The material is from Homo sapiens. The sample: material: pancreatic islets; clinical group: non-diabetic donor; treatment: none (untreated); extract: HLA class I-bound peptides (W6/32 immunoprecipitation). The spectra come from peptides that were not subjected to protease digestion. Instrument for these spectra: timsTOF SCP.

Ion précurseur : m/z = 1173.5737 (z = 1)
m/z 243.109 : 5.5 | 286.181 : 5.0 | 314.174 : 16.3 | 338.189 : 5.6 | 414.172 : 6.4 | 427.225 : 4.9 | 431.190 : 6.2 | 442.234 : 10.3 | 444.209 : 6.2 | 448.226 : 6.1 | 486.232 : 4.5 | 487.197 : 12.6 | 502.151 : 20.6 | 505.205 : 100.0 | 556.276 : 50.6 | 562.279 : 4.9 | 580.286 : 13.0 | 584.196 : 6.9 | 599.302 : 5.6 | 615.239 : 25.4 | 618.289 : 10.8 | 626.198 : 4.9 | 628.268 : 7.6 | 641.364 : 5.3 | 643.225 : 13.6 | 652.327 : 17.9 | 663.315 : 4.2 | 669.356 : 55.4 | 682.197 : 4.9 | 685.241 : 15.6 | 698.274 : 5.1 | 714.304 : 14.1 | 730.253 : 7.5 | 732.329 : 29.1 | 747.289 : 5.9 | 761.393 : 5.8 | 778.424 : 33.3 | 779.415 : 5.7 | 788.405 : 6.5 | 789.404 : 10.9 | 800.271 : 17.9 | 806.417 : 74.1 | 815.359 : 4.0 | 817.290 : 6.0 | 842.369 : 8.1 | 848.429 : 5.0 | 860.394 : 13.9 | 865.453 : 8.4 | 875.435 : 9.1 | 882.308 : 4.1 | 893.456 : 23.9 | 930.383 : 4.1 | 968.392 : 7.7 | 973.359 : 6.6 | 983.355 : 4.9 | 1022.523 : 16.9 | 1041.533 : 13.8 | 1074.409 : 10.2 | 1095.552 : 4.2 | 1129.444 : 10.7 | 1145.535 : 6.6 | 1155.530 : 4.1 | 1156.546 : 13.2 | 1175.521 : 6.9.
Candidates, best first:
#1 (+42.01)-SAIQNLHSFD [99%]
Mods: acetylation on the N-terminus
Calculated mass: 1172.5462 Da
Precursor error: +17.2 ppm
Explained intensity: 64%
Cleavages seen: 6 of 9
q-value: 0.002
Observed mass: 1172.566 Da
Identified fragments: y4 505.21; b7 806.42; b6 669.36; b5 556.28; a7 778.42; y6 732.33; b8 893.46; b6-NH3 652.33; b9-H2O 1022.52; b3 314.17; y7 860.39; prec-NH3 1156.55; y4-H2O 487.20; b7-NH3 789.40; y5 618.29; b4 442.23; b8-H2O 875.44; a8 865.45; y7-H2O 842.37; b7-H2O 788.41; a7 isotope 779.42; LHS internal 338.19; QN internal 243.11; a6 641.36; a3 286.18; AIQN internal 427.23; prec-H2O 1155.53